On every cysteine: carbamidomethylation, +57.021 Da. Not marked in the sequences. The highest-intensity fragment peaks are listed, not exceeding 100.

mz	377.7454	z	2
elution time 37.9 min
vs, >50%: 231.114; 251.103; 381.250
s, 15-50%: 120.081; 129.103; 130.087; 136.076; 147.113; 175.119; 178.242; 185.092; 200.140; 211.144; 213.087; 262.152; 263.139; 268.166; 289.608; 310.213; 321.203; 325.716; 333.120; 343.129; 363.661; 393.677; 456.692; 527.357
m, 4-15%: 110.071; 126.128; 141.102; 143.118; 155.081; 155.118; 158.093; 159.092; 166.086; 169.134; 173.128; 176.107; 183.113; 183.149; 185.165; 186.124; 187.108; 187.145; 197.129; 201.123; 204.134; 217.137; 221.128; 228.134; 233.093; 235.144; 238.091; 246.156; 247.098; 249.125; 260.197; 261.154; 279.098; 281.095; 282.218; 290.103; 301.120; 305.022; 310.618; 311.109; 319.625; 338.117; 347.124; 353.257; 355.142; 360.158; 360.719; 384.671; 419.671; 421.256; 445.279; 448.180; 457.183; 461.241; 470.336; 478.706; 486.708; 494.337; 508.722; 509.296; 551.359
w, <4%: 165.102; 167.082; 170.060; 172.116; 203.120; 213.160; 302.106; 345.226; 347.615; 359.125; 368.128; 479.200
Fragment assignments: y1-18 129.103 | y1-17 130.087 | y1 147.113 | a2 185.165 | b2 213.160 | y2 261.154 | a3 282.218 | b3 310.213 | y6^2 321.203 | a4 353.257 | b4 381.250 | y4 445.279 | b5 494.337
Proposed sequence: IVPALNK
Reliability: 70%
Close rivals: none found
Precursor neutral mass: 753.476 Da

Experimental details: Organism(s): Moorella thermoacetica ATCC 39073. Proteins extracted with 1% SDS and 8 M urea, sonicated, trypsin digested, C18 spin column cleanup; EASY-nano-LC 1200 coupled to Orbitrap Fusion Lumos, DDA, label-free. Experimental condition: strain: ATCC 39073. Proteolysis: trypsin. Note that the data were acquired on Orbitrap Fusion Lumos with HCD fragmentation.